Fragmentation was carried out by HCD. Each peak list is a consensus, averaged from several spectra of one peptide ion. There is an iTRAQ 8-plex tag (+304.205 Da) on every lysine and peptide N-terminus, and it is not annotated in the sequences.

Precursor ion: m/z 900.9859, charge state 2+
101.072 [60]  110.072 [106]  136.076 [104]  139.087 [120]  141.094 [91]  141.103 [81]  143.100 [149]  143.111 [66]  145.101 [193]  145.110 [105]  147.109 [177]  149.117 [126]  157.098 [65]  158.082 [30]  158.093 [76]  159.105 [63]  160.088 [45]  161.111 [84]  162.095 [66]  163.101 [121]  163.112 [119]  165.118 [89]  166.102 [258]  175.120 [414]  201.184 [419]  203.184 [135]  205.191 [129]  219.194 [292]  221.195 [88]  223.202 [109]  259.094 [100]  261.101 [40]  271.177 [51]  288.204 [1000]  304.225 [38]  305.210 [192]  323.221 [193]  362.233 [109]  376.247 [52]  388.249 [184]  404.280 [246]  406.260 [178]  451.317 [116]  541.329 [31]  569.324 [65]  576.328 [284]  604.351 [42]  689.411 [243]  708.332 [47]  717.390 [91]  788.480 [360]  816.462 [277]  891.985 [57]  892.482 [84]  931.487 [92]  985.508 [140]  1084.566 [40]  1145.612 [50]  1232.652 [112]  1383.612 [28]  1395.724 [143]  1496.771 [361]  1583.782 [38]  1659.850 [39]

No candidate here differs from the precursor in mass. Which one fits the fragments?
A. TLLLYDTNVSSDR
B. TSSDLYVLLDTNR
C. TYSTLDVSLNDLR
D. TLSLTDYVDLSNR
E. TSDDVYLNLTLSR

Option C. Matched b and y ions: 3 for A, 3 for B, 12 for C, 3 for D and 5 for E.

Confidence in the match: 99%
Fragment annotation:
immonium Y 136.076
y1-NH3 158.093
y1 175.120
y2-NH3 271.177
y2 288.204
cleaved tag 305.210
b1 406.260
a2 541.329
b2 569.324
y6 717.390
y7 816.462
parent-H2O++ 891.985
parent-NH3++ 892.482
y8 931.487
b6 985.508
b7 1084.566
y10 1145.612
y11 1232.652
y12 1395.724
b11-NH3 1496.771